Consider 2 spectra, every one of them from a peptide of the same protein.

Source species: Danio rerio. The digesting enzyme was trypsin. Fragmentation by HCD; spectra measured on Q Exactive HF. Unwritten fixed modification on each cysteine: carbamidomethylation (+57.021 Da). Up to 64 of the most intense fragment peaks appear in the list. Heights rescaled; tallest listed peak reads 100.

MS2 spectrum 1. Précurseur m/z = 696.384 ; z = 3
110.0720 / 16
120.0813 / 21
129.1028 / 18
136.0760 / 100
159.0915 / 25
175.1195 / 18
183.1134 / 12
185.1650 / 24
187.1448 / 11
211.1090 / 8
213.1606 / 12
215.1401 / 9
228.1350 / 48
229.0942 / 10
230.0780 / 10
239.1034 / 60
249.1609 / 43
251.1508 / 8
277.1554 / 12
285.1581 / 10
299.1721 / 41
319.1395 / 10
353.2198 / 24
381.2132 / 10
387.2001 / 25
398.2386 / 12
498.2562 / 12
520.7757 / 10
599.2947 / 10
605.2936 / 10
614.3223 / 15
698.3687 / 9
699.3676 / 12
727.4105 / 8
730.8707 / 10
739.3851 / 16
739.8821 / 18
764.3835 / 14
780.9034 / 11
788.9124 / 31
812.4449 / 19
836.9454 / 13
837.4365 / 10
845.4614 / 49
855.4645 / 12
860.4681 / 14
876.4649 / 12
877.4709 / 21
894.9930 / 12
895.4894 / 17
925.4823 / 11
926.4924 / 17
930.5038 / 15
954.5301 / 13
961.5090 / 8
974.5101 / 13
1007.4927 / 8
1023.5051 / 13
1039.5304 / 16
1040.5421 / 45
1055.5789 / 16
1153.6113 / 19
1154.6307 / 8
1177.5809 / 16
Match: LNAVIVNNGHTVQINLPDR - 99%
Peak annotations: 110.07 is immonium H, 175.12 is y1, 211.11 is b2-NH3, 228.14 is b2, 285.16 is internal-NAV, 299.17 is b3, 381.21 is b4-NH3, 387.20 is y3, 398.24 is b4, 614.32 is y5, 727.41 is y6, 730.87 is y13-NH3++, 739.39 is y13++, 739.88 is y13++ iso1, 788.91 is y14++, 836.95 is y15-NH3++, 845.46 is y15++, 855.46 is y7, 894.99 is y16++, 895.49 is b9, 930.50 is y17++, 954.53 is y8, 1055.58 is y9

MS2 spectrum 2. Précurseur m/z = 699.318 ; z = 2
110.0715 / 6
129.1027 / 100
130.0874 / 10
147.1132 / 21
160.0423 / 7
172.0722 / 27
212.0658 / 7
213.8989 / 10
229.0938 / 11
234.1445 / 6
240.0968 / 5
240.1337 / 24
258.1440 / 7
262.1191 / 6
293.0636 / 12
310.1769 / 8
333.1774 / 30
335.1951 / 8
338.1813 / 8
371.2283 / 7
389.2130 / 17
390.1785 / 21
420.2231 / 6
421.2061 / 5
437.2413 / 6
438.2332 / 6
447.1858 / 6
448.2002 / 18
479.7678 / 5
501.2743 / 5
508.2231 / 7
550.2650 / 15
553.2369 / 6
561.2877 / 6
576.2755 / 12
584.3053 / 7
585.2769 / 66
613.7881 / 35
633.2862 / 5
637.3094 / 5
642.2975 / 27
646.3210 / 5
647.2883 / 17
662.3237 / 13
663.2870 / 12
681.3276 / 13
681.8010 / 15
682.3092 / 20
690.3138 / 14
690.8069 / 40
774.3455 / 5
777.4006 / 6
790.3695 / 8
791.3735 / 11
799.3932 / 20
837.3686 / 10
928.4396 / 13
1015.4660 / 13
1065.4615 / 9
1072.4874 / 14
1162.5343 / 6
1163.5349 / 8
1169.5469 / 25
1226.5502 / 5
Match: NGGPGSEHTIDGEK - 99%
Peak annotations: 110.07 is immonium H, 129.10 is y1-H2O, 130.09 is y1-NH3, 147.11 is y1, 172.07 is b2, 212.07 is b3-NH3, 229.09 is b3, 258.14 is y2-H2O, 333.18 is y3, 448.20 is y4, 553.24 is b12-NH3++, 561.29 is y5, 576.28 is y11-H2O++, 585.28 is y11++, 613.79 is y12++, 633.29 is y13-H2O++, 642.30 is y13++, 690.31 is parent-H2O++, 690.81 is parent-NH3++, 799.39 is y7, 928.44 is y8, 1015.47 is y9, 1065.46 is b11, 1072.49 is y10, 1169.55 is y11

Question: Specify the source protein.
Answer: Carbonic anhydrase (ca4b, Q6DBS1).

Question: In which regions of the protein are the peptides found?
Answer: LNAVIVNNGHTVQINLPDR (90-108), NGGPGSEHTIDGEK (132-145).

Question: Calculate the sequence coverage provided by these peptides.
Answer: Coverage by residue: 33 of 314 (11%).